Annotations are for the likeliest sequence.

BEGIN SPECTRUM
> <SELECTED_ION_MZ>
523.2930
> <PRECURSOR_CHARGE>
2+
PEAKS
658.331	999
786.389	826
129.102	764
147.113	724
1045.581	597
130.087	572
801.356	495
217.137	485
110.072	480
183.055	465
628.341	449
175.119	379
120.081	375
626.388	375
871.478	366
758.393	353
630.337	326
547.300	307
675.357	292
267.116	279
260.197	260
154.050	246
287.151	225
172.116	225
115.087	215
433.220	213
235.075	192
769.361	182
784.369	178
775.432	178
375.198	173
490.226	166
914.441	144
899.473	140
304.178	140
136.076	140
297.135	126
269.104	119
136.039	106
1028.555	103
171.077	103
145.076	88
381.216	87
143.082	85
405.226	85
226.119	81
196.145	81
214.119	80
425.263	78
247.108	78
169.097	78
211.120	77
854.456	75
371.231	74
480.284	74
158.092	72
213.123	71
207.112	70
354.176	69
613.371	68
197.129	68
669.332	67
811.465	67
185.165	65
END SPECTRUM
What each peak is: 147.113 [y1]; 260.197 [y2]; 613.371 [y5]; 304.178 [b2]; 433.220 [b3]; 658.331 [b5]; 786.389 [b6]; 899.473 [b7]; 129.102 [y1-H2O]; 130.087 [y1-NH3]; 371.231 [y3-NH3]; 287.151 [b2-NH3]; 769.361 [b6-NH3]; 405.226 [a3]; 630.337 [a5]; 758.393 [a6]; 871.478 [a7]; 1045.581 [precursor]; 354.176 [internal PQQ]; 120.081 [imm. F]
Peptide: FREPQQLK
Chance of being right: 98%
Theoretical neutral mass: 1044.5716 Da
Share of listed intensity explained: 48%
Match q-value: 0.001
Source protein: Carboxylic ester hydrolase (LOC118269160, A0A9R0E0B4)
Precursor neutral mass: 1044.571 Da
Stretches of unproven order: F1-R2, P4-Q5

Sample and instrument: The study covers Spodoptera frugiperda and Trichoplusia ni. Sample conditions: strain: Sf21; material: cells; extract: tryptic peptides, high pH reversed-phase prefractionated; method: MaxQuant Andromeda peak list, HCD FTMS. Proteolysis was carried out with trypsin. Where isotope peaks gave a fragment's charge, it was converted to its singly charged m/z.